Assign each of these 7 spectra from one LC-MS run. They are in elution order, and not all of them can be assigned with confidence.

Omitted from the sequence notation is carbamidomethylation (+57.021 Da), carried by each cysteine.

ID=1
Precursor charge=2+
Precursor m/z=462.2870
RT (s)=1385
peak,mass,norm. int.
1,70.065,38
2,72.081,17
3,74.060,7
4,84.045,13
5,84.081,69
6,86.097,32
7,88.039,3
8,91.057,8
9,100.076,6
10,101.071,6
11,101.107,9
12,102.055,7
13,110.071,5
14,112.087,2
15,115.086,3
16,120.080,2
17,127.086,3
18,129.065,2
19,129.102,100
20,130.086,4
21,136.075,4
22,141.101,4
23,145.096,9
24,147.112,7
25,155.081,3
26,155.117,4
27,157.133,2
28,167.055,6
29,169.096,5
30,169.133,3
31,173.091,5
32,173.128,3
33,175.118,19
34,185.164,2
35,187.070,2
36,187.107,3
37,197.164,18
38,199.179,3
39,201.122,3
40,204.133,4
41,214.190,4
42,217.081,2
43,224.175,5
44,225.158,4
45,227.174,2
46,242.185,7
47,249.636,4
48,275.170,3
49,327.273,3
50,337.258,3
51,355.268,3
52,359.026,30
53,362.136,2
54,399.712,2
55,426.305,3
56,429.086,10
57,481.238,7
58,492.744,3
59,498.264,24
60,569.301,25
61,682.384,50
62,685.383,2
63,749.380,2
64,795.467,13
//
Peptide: KLLKM[Oxidation]FK
Estimated confidence: very low
Identified fragments: 147.112 = y1 | 569.301 = y4 | 682.384 = y5 | 795.467 = y6 | 242.185 = b2 | 355.268 = b3 | 129.102 = y1-H2O | 130.086 = y1-NH3 | 224.175 = b2-H2O | 225.158 = b2-NH3 | 337.258 = b3-H2O | 101.107 = a1 | 214.190 = a2 | 327.273 = a3 | 84.081 = K-NH3 immonium | 86.097 = L/I immonium | 120.080 = F immonium

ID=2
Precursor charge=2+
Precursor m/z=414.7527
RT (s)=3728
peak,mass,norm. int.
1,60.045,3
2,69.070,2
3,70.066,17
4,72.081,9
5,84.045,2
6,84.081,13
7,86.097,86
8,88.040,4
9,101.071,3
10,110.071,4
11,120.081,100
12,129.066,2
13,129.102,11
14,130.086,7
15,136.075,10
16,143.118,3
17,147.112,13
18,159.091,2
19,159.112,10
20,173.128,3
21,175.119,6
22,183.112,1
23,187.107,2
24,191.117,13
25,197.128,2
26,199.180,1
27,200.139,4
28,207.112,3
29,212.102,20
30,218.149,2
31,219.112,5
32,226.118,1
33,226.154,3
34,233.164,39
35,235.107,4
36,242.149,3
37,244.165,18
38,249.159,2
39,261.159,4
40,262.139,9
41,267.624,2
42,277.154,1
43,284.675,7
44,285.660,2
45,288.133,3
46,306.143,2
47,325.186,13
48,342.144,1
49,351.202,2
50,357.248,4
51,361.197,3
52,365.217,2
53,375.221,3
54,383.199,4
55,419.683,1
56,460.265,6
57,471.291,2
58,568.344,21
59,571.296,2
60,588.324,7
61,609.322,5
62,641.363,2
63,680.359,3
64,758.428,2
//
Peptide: FIPNLPK
Estimated confidence: low
Identified fragments: 147.112 = y1 | 244.165 = y2 | 357.248 = y3 | 471.291 = y4 | 568.344 = y5 | 284.675 = y5++ | 261.159 = b2 | 129.102 = y1-H2O | 130.086 = y1-NH3 | 226.154 = y2-H2O | 233.164 = a2 | 212.102 = internal PN | 325.186 = internal IPN | 70.066 = P immonium | 84.081 = K-NH3 immonium | 86.097 = L/I immonium | 120.081 = F immonium

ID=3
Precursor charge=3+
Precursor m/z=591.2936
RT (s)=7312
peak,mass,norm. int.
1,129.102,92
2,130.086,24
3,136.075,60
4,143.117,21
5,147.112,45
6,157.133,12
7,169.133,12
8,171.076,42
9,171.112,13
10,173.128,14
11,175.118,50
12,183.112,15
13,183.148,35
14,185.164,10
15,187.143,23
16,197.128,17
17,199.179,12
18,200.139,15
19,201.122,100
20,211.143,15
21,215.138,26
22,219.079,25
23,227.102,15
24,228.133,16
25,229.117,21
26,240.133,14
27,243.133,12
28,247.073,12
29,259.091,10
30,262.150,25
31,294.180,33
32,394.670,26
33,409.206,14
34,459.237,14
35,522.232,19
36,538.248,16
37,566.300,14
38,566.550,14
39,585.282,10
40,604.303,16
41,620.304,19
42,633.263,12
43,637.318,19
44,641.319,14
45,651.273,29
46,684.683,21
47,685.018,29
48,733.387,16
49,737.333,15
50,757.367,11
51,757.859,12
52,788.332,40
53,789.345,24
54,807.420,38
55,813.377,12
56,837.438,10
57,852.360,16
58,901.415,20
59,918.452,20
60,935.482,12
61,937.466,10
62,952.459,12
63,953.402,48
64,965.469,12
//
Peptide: unassigned

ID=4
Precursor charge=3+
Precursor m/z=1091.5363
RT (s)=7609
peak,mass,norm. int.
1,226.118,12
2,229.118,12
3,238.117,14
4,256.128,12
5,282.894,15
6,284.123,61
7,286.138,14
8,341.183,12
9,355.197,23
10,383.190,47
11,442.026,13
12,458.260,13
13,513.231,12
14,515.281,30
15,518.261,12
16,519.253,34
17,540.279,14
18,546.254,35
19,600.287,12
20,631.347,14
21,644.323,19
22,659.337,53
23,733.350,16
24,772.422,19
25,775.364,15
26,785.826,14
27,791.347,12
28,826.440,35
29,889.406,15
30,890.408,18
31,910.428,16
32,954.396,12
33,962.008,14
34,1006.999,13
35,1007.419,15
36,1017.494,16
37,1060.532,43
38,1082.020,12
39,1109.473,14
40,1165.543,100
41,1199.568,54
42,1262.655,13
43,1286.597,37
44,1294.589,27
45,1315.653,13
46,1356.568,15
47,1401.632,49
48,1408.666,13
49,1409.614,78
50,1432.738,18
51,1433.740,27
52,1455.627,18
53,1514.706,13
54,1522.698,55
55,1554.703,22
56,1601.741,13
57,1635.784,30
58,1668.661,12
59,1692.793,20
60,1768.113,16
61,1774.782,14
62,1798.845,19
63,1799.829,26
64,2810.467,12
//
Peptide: unassigned
Seems to contain ions of: VKGEGFDVDLPSAGLNASIDSPNVNMEGPDVK, 3+, precursor 1091.20. Ions: 458.260 = y4 | 515.281 = y5 | 644.323 = y6 | 733.350 = b7 | 775.364 = y7 | 889.406 = y8 | 1060.532 = b10 | 1199.568 = y11 | 1286.597 = y12 | 1315.653 = b13 | 1401.632 = y13 | 1514.706 = y14 | 1601.741 = y15

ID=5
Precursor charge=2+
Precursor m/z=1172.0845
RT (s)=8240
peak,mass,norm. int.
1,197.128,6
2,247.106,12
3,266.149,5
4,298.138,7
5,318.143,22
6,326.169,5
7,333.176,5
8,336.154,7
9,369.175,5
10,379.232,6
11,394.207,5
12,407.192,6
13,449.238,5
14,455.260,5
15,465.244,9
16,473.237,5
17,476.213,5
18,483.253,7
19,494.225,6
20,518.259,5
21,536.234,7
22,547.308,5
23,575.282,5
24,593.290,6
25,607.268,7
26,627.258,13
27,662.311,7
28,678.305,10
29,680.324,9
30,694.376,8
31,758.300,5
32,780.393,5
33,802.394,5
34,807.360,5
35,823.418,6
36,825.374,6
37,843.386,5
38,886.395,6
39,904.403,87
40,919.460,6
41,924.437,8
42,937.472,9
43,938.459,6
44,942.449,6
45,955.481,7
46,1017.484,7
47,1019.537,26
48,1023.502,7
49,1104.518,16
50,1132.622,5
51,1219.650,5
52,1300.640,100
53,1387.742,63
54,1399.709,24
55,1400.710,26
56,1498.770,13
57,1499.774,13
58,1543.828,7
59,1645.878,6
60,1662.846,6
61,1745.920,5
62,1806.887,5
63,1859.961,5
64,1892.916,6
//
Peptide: no reliable match
Seems to contain ions of: YTALSGSYVVPVSIPEAAEEMK, 2+, precursor 1171.09. Ions: 336.154 = b3 | 449.238 = b4 | 536.234 = y4 | 593.290 = b6 | 680.324 = b7 | 807.360 = y7 | 843.386 = b8 | 904.403 = y8 | 1104.518 = y10 | 1300.640 = y12 | 1399.709 = y13

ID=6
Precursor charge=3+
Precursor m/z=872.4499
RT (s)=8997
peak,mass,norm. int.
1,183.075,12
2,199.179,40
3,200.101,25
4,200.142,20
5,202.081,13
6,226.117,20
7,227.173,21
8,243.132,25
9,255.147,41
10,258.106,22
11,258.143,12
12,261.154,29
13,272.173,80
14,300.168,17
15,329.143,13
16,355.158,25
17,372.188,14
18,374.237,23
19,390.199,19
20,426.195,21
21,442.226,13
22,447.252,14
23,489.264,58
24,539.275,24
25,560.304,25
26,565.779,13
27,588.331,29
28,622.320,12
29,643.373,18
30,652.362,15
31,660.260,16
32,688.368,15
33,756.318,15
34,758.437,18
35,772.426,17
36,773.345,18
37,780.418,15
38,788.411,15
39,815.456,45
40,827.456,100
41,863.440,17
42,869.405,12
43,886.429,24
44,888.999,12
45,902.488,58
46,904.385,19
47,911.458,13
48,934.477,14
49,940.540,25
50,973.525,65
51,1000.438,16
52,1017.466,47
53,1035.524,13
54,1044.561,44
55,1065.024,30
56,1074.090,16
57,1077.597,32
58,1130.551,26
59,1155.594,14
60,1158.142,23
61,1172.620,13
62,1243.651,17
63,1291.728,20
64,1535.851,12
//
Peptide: LIDNDMALMLLEAQAASGGIVDLNK
Estimated confidence: high
Identified fragments: 261.154 = y2 | 374.237 = y3 | 489.264 = y4 | 588.331 = y5 | 758.437 = y7 | 815.456 = y8 | 902.488 = y9 | 973.525 = y10 | 1044.561 = y11 | 1172.620 = y12 | 227.173 = b2 | 773.345 = b7 | 886.429 = b8 | 1017.466 = b9 | 1130.551 = b10 | 1155.594 = y12-NH3 | 756.318 = b7-NH3 | 869.405 = b8-NH3 | 1000.438 = b9-NH3 | 199.179 = a2 | 200.101 = internal AQ | 202.081 = internal SGG | 243.132 = internal LE | 329.143 = internal EAQ | 442.226 = internal LEAQ
Probable second peptide in the scan: WLPAGEALLQMITIHLPSPVTAQK, 3+, precursor 872.15. Ions: 300.168 = b2 | 447.252 = y4 | 643.373 = y6 | 827.456 = y8 | 940.540 = y9 | 1077.597 = y10 | 1291.728 = y12 | 1535.851 = y14

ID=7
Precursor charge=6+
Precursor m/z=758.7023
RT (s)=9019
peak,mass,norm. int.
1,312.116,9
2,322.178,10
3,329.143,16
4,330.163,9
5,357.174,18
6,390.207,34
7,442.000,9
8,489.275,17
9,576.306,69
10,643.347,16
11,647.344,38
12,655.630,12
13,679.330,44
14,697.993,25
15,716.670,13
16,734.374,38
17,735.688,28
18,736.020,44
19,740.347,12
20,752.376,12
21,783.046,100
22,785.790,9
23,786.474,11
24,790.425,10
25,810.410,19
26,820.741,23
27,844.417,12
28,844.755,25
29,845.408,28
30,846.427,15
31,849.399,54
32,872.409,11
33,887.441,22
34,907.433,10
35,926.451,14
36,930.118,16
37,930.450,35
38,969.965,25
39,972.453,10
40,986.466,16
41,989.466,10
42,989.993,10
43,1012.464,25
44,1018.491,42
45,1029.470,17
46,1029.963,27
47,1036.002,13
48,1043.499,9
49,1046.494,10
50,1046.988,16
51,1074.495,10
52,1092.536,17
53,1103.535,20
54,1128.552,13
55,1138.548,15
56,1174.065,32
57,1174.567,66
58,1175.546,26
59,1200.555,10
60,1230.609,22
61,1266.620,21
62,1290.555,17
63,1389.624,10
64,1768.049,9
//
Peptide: KHEAFESDLAAHQDRVEQIAAIAQELNELDYYDSASVNTR
Estimated confidence: fairly high
Identified fragments: 390.207 = y3 | 489.275 = y4 | 576.306 = y5 | 647.344 = y6 | 734.374 = y7 | 849.399 = y8 | 1012.464 = y9 | 1290.555 = y11 | 1046.494 = b18++ | 697.993 = b18+++ | 735.688 = b19+++ | 1138.548 = b20++ | 1174.065 = b21++ | 783.046 = b21+++ | 1230.609 = b22++ | 820.741 = b22+++ | 844.417 = b23+++ | 930.118 = b25+++ | 329.143 = internal AQE | 357.174 = internal VEQ | 736.020 = b19+++ isotope | 844.755 = b23+++ isotope | 930.450 = b25+++ isotope | 1046.988 = b18++ isotope | 1174.567 = b21++ isotope

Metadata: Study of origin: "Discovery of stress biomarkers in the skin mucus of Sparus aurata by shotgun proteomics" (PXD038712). Biological source: Sparus aurata. Sample details: material: skin mucus; treatment: hypoxia. Digest: trypsin. Data acquired on Q Exactive.